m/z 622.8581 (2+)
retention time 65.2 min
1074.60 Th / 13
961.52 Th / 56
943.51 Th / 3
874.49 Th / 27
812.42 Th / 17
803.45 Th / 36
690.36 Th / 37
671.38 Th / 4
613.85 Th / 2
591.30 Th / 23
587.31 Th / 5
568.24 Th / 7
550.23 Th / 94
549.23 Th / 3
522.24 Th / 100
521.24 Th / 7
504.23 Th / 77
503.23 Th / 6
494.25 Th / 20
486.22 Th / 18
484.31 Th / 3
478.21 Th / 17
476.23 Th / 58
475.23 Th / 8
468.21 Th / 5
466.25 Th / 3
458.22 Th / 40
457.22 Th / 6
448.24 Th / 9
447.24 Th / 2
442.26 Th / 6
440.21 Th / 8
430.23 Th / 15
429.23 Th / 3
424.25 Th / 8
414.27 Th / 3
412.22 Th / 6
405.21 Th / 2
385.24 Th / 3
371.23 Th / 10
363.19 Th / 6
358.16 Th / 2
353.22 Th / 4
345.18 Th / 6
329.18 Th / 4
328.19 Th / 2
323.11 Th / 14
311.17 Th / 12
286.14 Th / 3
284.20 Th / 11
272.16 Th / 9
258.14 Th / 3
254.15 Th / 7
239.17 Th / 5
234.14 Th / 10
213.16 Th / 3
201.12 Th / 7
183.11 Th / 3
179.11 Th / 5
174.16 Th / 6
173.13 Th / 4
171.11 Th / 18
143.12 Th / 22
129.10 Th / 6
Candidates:
  GLLSAIVIDESK (99%)
Calculated mass: 1243.7024 Da | Error: -0.6 ppm | Bond coverage: 9 of 11 | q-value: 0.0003 | Organism: Candida albicans | Observed mass: 1243.702 Da
Peak annotations:
m/z 129.10: y1-18
m/z 143.12: a2
m/z 171.11: b2
m/z 234.14: y2
m/z 254.15: internal LSA-18
m/z 272.16: internal LSA
m/z 284.20: b3
m/z 328.19: internal VID
m/z 345.18: y3-18
m/z 353.22: b4-18
m/z 358.16: internal IDE
m/z 363.19: y3
m/z 371.23: b4
m/z 385.24: internal LLSA
m/z 414.27: a5
m/z 424.25: b5-18
m/z 442.26: b5
m/z 478.21: y4
m/z 591.30: y5
m/z 613.85: p-18^2
m/z 690.36: y6
m/z 803.45: y7
m/z 874.49: y8
m/z 943.51: y9-18
m/z 961.52: y9
m/z 1074.60: y10

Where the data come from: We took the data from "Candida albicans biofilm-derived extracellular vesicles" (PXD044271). Organism of origin: Candida albicans. Sample conditions: strain: SC5314; material: biofilm-derived extracellular vesicles; medium: RPMI 1640 with HEPES; time: 48 h biofilm growth. enzyme=trypsin. What were the spectra measured on? Q Exactive HF.